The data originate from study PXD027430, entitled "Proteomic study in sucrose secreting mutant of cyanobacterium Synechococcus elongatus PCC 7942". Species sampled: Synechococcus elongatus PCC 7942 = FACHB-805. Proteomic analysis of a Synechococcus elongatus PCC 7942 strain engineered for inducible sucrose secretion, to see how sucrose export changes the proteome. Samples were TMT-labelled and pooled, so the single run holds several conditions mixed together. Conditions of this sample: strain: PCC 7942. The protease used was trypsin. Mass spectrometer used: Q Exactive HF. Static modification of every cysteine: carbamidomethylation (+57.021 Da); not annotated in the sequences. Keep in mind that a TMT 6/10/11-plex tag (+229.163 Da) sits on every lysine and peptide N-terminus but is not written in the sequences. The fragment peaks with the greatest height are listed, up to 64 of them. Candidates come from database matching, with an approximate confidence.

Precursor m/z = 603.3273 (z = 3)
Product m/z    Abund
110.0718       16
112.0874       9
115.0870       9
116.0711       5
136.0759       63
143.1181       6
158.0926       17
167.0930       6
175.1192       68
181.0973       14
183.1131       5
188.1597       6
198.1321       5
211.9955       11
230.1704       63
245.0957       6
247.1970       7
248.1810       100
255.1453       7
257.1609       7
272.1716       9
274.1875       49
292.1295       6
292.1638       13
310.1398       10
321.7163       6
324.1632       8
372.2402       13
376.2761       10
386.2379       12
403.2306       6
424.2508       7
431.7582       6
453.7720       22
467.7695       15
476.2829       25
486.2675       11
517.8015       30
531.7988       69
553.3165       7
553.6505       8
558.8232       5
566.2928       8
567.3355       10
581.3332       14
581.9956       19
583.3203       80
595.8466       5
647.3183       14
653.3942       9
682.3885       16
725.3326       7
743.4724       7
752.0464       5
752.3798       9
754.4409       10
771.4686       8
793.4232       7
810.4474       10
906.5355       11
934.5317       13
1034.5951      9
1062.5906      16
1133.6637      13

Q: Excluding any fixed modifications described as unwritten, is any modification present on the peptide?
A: The answer is yes: oxidation on M11.

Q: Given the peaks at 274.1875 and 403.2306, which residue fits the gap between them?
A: The match is glutamate (E): gap 129.0431, residue mass 129.0426.

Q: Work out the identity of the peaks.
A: 175.12 y1 +R | 274.19 y2 +V | 403.23 y3 +E | 647.32 y5 +PM[Oxidation] | 324.16 y5++ | 771.47 b6 | 386.24 b6++ | 934.53 b7 +Y | 467.77 b7++ | 1062.59 b8 +Q | 531.80 b8++ | 581.33 b9++ +V | 158.09 y1-NH3 | 257.16 y2-NH3 | 486.27 y4-CH4SO | 583.32 y5-CH4SO | 292.16 y5-CH4SO++ | 682.39 y6-CH4SO | 810.45 y7-CH4SO | 653.39 b5-NH3 | 754.44 b6-NH3 | 743.47 a6 | 906.54 a7 | 1034.60 a8 | 582.00 precursor-CH4SO+++ | 112.09 R-NH3 immonium | 136.08 Y immonium | 230.17 intact tag

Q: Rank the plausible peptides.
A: RVGGATYQVPM[Oxidation]EVR, probability 99%